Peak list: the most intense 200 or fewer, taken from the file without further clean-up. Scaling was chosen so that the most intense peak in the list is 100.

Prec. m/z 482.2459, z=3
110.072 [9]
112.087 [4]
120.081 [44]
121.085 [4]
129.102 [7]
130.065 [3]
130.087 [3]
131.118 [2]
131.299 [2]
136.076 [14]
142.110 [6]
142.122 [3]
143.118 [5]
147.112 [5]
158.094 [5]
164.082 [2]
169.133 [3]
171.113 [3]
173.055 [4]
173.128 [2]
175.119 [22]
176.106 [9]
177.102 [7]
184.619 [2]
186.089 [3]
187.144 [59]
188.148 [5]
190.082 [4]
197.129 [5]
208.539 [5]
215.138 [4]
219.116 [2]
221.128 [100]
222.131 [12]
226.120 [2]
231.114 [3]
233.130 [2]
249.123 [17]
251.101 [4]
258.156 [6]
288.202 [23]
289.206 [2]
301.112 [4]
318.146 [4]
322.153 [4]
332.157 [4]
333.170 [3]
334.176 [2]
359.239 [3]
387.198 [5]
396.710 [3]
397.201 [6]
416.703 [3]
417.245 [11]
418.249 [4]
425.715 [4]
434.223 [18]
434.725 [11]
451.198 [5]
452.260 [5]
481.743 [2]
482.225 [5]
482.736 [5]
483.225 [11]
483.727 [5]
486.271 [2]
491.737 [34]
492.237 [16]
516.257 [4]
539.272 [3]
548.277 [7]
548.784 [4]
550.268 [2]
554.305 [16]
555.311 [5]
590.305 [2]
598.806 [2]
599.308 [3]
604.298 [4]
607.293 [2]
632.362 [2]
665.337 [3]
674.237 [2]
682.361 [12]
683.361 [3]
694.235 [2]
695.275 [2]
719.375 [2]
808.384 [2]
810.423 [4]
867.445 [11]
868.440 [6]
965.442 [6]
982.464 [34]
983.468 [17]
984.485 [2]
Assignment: TFTLDGQQHELR
How sure: 0.99
Mods: none | Elemental formula: C62H97N19O21 | Precursor error: +3.6 ppm | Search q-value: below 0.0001 | Precursor neutral mass: 1443.716 Da | Residues the ladder does not order: T1-F2
Fragment assignments: 175.119 -> y1, 288.202 -> y2, 417.245 -> y3, 554.305 -> y4, 682.361 -> y5, 810.423 -> y6, 867.445 -> y7, 434.223 -> y7^2+, 982.464 -> y8, 491.737 -> y8^2+, 548.277 -> y9^2+, 598.806 -> y10^2+, 249.123 -> b2, 158.094 -> y1-NH3, 665.337 -> y5-NH3, 333.170 -> y5-NH3^2+, 396.710 -> y6-H2O^2+, 397.201 -> y6-NH3^2+, 425.715 -> y7-NH3^2+, 965.442 -> y8-NH3, 539.272 -> y9-H2O^2+, 231.114 -> b2-H2O, 332.157 -> b3-H2O, 221.128 -> a2, 173.055 -> DG internal, 186.089 -> GQ internal, 187.144 -> TL-CO internal, 197.129 -> TL-H2O internal, 215.138 -> TL internal, 301.112 -> DGQ internal, 110.072 -> H immonium, 112.087 -> R-NH3 immonium, 120.081 -> F immonium, 121.085 -> F immonium isotope, 188.148 -> TL-CO internal isotope, 222.131 -> a2 isotope, 289.206 -> y2 isotope, 418.249 -> y3 isotope, 434.725 -> y7^2+ isotope, 492.237 -> y8^2+ isotope, 548.784 -> y9^2+ isotope, 555.311 -> y4 isotope, 599.308 -> y10^2+ isotope, 683.361 -> y5 isotope, 983.468 -> y8 isotope

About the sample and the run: The enzyme used for digestion was trypsin. Run on Q Exactive, fragmented with HCD.